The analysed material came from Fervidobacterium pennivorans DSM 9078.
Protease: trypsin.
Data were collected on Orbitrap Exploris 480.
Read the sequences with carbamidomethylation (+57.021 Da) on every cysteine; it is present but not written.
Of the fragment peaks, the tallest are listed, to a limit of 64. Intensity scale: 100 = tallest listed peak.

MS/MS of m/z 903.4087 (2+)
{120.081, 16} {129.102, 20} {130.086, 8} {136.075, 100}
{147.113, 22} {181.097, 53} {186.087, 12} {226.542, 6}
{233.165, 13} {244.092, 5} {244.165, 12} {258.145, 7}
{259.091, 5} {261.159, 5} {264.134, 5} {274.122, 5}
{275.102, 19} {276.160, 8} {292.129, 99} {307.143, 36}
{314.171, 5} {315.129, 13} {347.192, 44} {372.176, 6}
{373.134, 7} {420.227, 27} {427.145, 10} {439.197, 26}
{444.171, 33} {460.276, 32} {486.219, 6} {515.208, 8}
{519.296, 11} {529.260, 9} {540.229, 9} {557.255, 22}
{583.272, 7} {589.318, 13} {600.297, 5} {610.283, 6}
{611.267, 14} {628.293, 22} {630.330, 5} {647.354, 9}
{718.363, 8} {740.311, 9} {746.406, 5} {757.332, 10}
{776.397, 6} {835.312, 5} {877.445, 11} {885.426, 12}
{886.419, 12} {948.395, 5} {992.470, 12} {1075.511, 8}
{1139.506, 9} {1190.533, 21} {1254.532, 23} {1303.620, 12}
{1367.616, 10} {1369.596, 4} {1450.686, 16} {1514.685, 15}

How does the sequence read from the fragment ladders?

Precursor m/z = 903.4087, charge = 2+, neutral mass = 1804.803 Da.

The y series goes from the C-terminus, and its starting value is water plus a proton (19.018):
y1 147.113: +128.095 = K
y2 307.143: +160.030 = C(+57.02)
y3 420.227: +113.084 = L/I
y4 519.296: +99.069 = V
y5 647.354: +128.058 = Q
y6 776.397: +129.043 = E
y7 877.445: +101.048 = T
y8 992.470: +115.025 = D
y9 1139.506: +147.036 = M(+15.99)
y10 1254.532: +115.026 = D
y11 1367.616: +113.084 = L/I
y12 1514.685: +147.069 = F
Delta (MH+ - last y): 291.13 = a gap, perhaps Q + Y

The b series goes from the N-terminus, and its starting value is a proton (1.007):
b2 292.129: +291.122 = a gap, perhaps Q + Y
b3 439.197: +147.068 = F

Together the steps give <gap 291.122>FLDM[Oxidation]DTEQVLCK, with each open stretch written as its mass. Read L as L or I.

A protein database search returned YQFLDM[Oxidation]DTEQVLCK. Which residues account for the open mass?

Gap 291.122 -> YQ (291.122)
Its calculated mass is 1804.801 Da, and the precursor gives 1804.803.

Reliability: high
Matched peaks:
120.08  immonium F
129.10  y(1)-H2O
130.09  y(1)-NH3
136.08  immonium Y
147.11  y(1)
233.17  int FL-CO
261.16  int FL
264.13  a(2)
274.12  b(2)-H2O
275.10  b(2)-NH3
292.13  b(2)
307.14  y(2)
420.23  y(3)
439.20  b(3)
519.30  y(4)
630.33  y(5)-NH3
647.35  y(5)
776.40  y(6)
877.45  y(7)
992.47  y(8)
1075.51  y(9)-CH4SO
1139.51  y(9)
1190.53  y(10)-CH4SO
1254.53  y(10)
1303.62  y(11)-CH4SO
1367.62  y(11)
1450.69  y(12)-CH4SO
1514.69  y(12)